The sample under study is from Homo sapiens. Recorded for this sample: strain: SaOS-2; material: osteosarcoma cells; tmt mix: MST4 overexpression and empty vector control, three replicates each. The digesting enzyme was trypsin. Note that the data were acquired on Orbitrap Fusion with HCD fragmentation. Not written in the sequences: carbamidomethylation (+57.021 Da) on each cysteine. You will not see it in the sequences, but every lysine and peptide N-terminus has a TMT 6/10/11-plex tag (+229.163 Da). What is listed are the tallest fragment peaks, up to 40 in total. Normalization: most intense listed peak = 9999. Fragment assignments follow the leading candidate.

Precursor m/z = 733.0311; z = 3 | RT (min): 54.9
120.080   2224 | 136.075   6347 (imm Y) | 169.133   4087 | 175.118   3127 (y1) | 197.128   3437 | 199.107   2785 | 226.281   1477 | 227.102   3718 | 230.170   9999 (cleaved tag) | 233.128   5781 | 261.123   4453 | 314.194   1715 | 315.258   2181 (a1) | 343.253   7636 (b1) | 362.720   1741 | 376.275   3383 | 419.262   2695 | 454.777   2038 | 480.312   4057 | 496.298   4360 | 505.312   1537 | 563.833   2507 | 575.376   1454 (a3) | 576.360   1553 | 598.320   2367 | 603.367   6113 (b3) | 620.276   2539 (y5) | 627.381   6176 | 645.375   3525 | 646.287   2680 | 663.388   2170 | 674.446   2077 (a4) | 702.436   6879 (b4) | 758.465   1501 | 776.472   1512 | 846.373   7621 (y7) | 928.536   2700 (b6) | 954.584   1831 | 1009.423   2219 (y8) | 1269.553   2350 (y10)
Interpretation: LPYVPEPYYPESGWDR
Probability: 99%
PTMs: only the fixed ones
Calculated monoisotopic mass: 2196.0731 Da
Error: -0.7 ppm
Share of listed intensity explained: 46%
Backbone bonds with an ion: 8 of 15
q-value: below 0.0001
Source protein: Complex I assembly factor TIMMDC1, mitochondrial (TIMMDC1, Q9NPL8)
Protein's organism: Homo sapiens
Neutral mass: 2196.071 Da
Order not shown by the fragments: P2-Y3, P5-E6, P7-Y8, P10-E11, S12-D15